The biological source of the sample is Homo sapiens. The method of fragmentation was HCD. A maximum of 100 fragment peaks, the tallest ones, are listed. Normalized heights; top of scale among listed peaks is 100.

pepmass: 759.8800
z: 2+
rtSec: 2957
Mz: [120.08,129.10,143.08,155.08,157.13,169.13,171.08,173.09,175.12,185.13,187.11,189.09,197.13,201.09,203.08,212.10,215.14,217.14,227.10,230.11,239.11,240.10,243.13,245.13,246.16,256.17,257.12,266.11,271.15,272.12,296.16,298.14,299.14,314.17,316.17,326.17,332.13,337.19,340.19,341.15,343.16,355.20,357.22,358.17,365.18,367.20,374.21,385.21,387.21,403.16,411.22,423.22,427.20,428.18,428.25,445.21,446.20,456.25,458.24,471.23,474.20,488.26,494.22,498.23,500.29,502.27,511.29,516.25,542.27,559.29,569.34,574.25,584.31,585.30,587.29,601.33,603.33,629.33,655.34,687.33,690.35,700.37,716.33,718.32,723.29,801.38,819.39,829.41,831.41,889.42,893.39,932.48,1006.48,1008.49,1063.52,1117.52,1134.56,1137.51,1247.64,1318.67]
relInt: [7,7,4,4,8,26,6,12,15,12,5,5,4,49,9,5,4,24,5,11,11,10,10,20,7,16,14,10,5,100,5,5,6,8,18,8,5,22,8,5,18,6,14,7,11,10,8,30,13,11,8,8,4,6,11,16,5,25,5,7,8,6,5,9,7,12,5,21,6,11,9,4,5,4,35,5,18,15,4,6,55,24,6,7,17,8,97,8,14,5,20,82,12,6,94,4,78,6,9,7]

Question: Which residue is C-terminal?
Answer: It is arginine (R).

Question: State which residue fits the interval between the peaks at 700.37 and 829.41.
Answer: A gap of 129.04 fits glutamate (E), residue mass 129.04.

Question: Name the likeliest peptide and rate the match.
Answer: AEALAMIESTQQAR, 99%

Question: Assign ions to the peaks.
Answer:
- 157.13: int AL-CO
- 171.08: int ST-H2O
- 173.09: a2
- 175.12: y1
- 185.13: int AL
- 189.09: int ST
- 201.09: b2
- 203.08: int AM
- 212.10: int TQ-H2O
- 215.14: int IE-CO
- 217.14: int MI-CO
- 230.11: int TQ
- 243.13: int IE
- 245.13: int MI
- 246.16: y2
- 256.17: int ALA
- 257.12: int QQ
- 272.12: b3
- 296.16: int EAL-H2O
- 314.17: int EAL
- 316.17: int LAM
- 357.22: a4
- 358.17: int TQQ
- 367.20: b4-H2O
- 374.21: y3
- 385.21: b4
- 387.21: int ALAM
- 428.25: a5
- 445.21: int AMIE
- 456.25: b5
- 502.27: y4
- 559.29: a6
- 587.29: b6
- 603.33: y5
- 690.35: y6
- 700.37: b7
- 801.38: y7-H2O
- 819.39: y7
- 829.41: b8
- 932.48: y8
- 1063.52: y9
- 1134.56: y10
- 1247.64: y11

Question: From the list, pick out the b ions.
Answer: b2, b3, b4, b5, b6, b7 and b8.